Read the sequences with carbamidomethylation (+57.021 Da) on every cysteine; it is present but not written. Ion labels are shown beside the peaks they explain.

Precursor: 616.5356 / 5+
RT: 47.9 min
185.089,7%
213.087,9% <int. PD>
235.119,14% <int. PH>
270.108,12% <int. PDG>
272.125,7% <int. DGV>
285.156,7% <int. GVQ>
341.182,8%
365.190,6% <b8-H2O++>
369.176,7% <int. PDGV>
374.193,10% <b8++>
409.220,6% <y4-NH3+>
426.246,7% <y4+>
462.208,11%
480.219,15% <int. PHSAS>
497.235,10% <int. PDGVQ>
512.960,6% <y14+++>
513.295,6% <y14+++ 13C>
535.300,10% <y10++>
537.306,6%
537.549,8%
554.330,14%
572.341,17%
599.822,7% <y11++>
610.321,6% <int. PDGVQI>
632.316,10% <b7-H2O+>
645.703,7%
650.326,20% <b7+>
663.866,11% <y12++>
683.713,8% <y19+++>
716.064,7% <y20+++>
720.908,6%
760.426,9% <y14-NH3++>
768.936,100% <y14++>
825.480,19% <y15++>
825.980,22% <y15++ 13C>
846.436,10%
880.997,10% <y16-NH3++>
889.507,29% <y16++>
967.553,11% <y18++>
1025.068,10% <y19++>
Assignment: GIPHSASPVSPDGVQIPLKEYGRAPVPGPR, probability 0.90
PTMs: none; Theoretical neutral mass: 3077.6411 Da; Error: +0.2 ppm; Cleavages seen: 12 of 29; Observed mass: 3077.642 Da; Order not fixed by the main ion series: G1-S7, V9-S10, G13-V14, P17-L18, Y21-V26, P27-R30

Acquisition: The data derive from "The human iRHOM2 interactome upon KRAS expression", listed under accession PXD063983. The sample under study is from Homo sapiens. Sample details: material: cells (anti-HA immunoprecipitate); genotype: HA-iRhom2 wild type; treatment: KRAS G12V expression; medium: DMEM high glucose with 10% FBS; extract: anti-HA pull-down, on-bead tryptic digest. Proteolytic enzyme: trypsin. MS/MS on Q Exactive, fragmentation by HCD.